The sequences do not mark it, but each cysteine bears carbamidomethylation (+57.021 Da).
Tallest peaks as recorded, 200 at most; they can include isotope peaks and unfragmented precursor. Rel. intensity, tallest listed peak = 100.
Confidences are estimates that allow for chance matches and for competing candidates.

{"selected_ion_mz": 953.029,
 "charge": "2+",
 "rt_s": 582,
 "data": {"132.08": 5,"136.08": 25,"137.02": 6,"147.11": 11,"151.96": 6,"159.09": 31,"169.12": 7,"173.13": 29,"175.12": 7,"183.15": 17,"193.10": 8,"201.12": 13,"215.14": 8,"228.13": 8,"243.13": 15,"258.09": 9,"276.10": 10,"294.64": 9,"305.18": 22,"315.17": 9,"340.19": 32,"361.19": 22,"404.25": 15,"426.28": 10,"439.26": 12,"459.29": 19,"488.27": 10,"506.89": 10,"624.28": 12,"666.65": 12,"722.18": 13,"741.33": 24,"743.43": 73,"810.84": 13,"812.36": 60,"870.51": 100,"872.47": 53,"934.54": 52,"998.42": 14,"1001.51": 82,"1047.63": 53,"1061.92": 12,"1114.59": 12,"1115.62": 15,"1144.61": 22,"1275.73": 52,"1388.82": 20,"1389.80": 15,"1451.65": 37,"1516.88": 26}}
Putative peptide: MSGIQLEVLYQALLQAK
Match probability: 0.99
Not ruled out: n/a
Calculated monoisotopic mass: 1904.0441 Da
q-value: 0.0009
Protein's organism: Helicobacter pylori
Order not fixed by the main ion series: M1-G3, E7-V8, Y10-L13, L14-A16
Peak annotations: 136.08 imm. Y | 147.11 y(1)+ | 201.12 y(2)-NH3+ | 258.09 b(3)-H2O+ | 276.10 b(3)+ | 459.29 y(4)+ | 934.54 y(8)+ | 1047.63 y(9)+ | 1275.73 y(11)+ | 1388.82 y(12)+ | 1516.88 y(13)+

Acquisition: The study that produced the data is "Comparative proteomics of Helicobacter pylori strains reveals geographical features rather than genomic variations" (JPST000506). Recorded for this sample: organism: Helicobacter pylori. Enzyme: trypsin.